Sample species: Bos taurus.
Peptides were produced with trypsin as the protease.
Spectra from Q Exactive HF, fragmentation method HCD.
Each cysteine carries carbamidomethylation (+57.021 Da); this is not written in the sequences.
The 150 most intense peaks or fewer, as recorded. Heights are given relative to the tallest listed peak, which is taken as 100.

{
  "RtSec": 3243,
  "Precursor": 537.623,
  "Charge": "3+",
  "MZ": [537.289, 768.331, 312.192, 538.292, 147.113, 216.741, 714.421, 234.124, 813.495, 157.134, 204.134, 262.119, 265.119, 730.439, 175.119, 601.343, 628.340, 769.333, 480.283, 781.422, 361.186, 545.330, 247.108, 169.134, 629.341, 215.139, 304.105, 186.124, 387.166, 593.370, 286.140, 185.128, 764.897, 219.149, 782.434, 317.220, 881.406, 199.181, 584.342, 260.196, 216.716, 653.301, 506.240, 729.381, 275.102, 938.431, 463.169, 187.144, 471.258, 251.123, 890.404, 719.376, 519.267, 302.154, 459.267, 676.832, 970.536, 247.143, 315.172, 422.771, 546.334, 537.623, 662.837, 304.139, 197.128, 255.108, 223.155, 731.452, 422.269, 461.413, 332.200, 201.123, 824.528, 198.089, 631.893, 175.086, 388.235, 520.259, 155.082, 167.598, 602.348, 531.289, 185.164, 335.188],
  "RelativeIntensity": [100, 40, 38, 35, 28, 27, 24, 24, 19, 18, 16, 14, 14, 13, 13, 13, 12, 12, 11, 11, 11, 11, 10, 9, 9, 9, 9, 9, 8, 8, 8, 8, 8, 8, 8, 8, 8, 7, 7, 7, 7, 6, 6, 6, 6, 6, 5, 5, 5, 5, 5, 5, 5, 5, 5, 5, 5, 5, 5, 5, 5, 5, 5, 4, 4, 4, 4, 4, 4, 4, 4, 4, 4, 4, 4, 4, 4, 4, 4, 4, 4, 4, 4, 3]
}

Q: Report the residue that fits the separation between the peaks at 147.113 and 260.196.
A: The difference is 113.083, which corresponds to leucine or isoleucine (L/I), residue mass 113.084.

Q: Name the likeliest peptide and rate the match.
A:
  DRFSFDLGKGEVIK (prob. 99%)

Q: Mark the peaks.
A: y1+ at 147.113, y2+ at 260.196, y5+ at 545.330, y7+ at 730.439, y8++ at 422.269, b4+ at 506.240, b5+ at 653.301, b6+ at 768.331, b7+ at 881.406, b8+ at 938.431, b2-NH3+ at 255.108, prec+++ at 537.623, y5+ iso1 at 546.334, b6+ iso1 at 769.333
Probably co-isolated: NFVINVVNR [z=2] - y1+ at 175.119, b2+ at 262.119, b3+ at 361.186, y5+ at 601.343, y6+ at 714.421, y7+ at 813.495